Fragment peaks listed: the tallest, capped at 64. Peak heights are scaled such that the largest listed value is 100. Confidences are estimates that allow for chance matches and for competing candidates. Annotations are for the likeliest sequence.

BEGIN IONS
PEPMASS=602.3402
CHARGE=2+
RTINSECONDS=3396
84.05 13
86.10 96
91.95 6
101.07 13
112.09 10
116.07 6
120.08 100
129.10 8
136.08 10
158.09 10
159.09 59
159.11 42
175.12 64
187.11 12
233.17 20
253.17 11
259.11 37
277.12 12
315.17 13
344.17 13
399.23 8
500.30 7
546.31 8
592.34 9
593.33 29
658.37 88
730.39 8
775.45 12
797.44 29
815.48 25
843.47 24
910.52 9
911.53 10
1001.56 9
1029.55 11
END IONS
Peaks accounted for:
86.10  imm(L/I)
112.09  imm(R-NH3)
120.08  imm(F)
158.09  y1-NH3
159.09  imm(W)
175.12  y1
259.11  b2-H2O
277.12  b2
344.17  y2-NH3
399.23  y6-NH3 2+
546.31  b4
593.33  p-H2O 2+
658.37  y5
730.39  b6
797.44  y6-NH3
815.48  a7
843.47  b7
910.52  y7-NH3
911.53  y7-NH3 isotope
1001.56  a8
1029.55  b8
Candidates:
* (+42.01)-SFLRPSIWR, confident, 99%
PTMs: acetylation on the N-terminus; Molecular formula: C57H86N16O13; Explained intensity: 79%; Bond coverage: 5 of 8; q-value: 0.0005; Source protein: Vacuolar proton translocating ATPase 100 kDa subunit (vatM, Q54E04); Protein positions: 2-10; Organism: Dictyostelium discoideum

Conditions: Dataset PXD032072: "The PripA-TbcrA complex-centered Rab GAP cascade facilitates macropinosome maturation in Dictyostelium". Material from Dictyostelium discoideum was analysed. The digest was prepared with trypsin. Tandem mass spectra were obtained on Q Exactive by means of HCD fragmentation.